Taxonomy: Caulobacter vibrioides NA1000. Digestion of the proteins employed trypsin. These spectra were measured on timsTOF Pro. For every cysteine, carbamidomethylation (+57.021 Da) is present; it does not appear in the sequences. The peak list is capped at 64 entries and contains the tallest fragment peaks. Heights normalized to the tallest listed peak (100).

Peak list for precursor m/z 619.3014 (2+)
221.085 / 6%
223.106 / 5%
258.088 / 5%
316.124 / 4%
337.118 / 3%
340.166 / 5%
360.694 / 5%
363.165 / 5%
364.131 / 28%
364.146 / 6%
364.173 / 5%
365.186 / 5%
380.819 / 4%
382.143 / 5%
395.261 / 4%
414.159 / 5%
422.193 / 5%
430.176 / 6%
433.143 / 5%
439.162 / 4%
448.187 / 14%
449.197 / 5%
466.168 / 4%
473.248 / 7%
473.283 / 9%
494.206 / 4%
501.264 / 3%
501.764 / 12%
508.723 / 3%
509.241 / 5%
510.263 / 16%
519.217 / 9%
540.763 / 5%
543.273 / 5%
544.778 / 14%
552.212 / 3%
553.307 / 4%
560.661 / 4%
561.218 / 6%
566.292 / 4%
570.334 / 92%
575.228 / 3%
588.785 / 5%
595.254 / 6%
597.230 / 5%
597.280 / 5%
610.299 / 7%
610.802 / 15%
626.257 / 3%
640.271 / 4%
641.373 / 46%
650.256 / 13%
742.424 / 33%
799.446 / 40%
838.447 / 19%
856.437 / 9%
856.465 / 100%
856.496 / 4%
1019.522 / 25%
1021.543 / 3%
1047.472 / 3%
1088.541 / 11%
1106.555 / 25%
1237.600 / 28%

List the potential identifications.
MSYGGTAPAQVR
Certainty: 99%
Other contenders: -

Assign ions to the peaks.
| m/z | ion |
|---|---|
| 364.131 | b3-H2O |
| 382.143 | b3 |
| 439.162 | b4 |
| 473.283 | y4 |
| 501.264 | y10-H2O++ |
| 510.263 | y10++ |
| 544.778 | y11-H2O++ |
| 553.307 | y5-NH3 |
| 570.334 | y5 |
| 597.230 | b6 |
| 610.299 | p-H2O++ |
| 641.373 | y6 |
| 650.256 | b7-H2O |
| 742.424 | y7 |
| 799.446 | y8 |
| 838.447 | y9-H2O |
| 856.465 | y9 |
| 1019.522 | y10 |
| 1088.541 | y11-H2O |
| 1106.555 | y11 |
| 1237.600 | p |

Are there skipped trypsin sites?
The peptide contains none.

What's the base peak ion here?
The ion y9 gives the peak at m/z 856.465; it corresponds to the last 9 residues (GGTAPAQVR), charge 1+.